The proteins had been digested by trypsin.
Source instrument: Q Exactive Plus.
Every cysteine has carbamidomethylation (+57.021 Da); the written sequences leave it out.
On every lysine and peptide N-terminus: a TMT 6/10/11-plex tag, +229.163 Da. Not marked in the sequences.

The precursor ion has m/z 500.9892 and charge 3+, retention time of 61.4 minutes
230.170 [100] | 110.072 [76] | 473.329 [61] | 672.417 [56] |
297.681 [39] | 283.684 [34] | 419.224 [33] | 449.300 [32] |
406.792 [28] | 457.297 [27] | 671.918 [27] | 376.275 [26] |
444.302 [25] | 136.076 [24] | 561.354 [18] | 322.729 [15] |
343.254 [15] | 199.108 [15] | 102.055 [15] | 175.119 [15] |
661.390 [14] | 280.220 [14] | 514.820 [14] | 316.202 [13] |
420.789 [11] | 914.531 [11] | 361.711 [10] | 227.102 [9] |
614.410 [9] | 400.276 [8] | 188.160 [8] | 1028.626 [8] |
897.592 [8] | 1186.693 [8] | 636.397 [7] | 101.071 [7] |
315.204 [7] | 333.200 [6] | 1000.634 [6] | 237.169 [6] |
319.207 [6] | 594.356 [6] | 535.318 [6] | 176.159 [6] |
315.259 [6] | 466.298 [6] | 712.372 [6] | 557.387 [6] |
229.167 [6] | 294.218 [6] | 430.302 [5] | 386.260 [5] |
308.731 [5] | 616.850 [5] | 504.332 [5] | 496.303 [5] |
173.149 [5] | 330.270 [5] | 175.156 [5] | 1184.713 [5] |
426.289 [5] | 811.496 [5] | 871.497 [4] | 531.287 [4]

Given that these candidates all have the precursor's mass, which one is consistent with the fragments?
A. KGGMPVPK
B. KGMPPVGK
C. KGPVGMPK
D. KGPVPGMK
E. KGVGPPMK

The peptide is KGPVGMPK (C). b and y ions that find a matching peak: 8 for A, 4 for B, 12 for C, 6 for D and 6 for E.

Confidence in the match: 99%
Peak assignments: 230.170 (cleaved tag); 237.169 (y2^2); 294.218 (b1^2); 322.729 (b2^2); 376.275 (y1); 420.789 (b4^2); 449.300 (b5^2); 473.329 (y2); 514.820 (b6^2); 661.390 (y4); 897.592 (b5); 914.531 (y7); 1000.634 (a6); 1028.626 (b6)